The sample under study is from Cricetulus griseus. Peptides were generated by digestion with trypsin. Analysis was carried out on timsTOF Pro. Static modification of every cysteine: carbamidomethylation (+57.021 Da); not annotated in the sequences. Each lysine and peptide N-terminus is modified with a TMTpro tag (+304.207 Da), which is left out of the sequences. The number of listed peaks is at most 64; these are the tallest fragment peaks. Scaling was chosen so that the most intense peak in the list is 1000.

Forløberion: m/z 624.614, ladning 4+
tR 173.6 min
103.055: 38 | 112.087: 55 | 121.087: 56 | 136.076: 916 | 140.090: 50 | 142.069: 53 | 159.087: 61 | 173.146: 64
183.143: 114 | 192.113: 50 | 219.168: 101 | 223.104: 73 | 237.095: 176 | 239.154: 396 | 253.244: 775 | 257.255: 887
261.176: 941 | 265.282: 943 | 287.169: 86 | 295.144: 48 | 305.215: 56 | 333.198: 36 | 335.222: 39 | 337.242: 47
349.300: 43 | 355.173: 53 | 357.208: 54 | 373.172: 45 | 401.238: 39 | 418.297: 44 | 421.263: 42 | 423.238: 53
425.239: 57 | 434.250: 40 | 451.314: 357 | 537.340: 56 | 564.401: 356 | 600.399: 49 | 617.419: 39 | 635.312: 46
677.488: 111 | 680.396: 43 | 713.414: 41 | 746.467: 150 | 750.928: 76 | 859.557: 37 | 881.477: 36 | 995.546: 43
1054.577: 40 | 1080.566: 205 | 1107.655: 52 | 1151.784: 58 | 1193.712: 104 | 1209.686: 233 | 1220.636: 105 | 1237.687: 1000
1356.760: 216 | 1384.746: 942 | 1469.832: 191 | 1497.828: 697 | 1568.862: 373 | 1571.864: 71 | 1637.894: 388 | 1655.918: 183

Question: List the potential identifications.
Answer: ERPPNPIEFLASYLLK
Conf.: 0.99
Competing matches: none found

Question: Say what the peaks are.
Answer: 451.314 [y1], 564.401 [y2], 677.488 [y3], 434.250 [b1], 995.546 [b6], 1237.687 [b8], 1384.746 [b9], 1497.828 [b10], 1568.862 [b11], 1655.918 [b12], 287.169 [b2-NH3++], 881.477 [b5-NH3], 1220.636 [b8-NH3], 1637.894 [b12-H2O], 1209.686 [a8], 1469.832 [a10], 112.087 [immonium R-NH3], 136.076 [immonium Y], 305.215 [intact tag]

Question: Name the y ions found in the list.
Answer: y1, y2 and y3.

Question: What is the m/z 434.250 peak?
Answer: That peak, m/z 434.250, is b1: the first residue (E), charge 1+.

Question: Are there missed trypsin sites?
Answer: It has none.